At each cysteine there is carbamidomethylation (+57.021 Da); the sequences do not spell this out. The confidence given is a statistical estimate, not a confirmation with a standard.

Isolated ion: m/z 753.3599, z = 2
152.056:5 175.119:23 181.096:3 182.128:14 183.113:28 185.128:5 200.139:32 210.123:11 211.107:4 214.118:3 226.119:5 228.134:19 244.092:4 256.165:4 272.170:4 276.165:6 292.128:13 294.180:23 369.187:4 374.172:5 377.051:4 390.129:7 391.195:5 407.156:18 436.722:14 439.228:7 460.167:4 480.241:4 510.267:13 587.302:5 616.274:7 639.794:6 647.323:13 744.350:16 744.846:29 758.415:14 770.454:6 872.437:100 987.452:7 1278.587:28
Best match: QVYQDPQHAYTR
Confidence: 0.99
Cleavages seen: 9 of 11; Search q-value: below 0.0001; Protein match: Oligopeptide ABC transporter, ATP-binding protein (SPO1213, Q5LU45); Residues: 520-531; Species: Ruegeria pomeroyi; Neutral mass: 1504.705 Da; Order taken from the database: Q1-V2, P6-Q7
Annotated peaks:
175.119,y1 +R
276.165,y2 +T
439.228,y3 +Y
510.267,y4 +A
647.323,y5 +H
872.437,y7 +PQ
436.722,y7++
987.452,y8 +D
1278.587,y10 +YQ
639.794,y10++
228.134,b2 +QV
391.195,b3 +Y
210.123,b2-H2O
211.107,b2-NH3
374.172,b3-NH3
616.274,b5-H2O
200.139,a2
744.350,precursor-H2O++
744.846,precursor-NH3++
226.119,int(PQ)
244.092,int(QD)
292.128,int(YQ)
407.156,int(YQD)

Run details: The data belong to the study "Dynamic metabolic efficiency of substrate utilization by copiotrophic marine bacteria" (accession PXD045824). Organisms in this study: Alteromonas macleodii and Ruegeria pomeroyi DSS-3. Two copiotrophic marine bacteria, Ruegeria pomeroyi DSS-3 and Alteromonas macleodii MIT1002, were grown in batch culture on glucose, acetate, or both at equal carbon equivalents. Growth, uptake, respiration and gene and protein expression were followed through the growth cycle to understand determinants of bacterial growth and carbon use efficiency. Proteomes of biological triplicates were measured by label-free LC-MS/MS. Sample conditions: strain: DSS-3; material: cells; medium: acetate. Protease for the digest: trypsin. The instrument in this experiment was Orbitrap Fusion.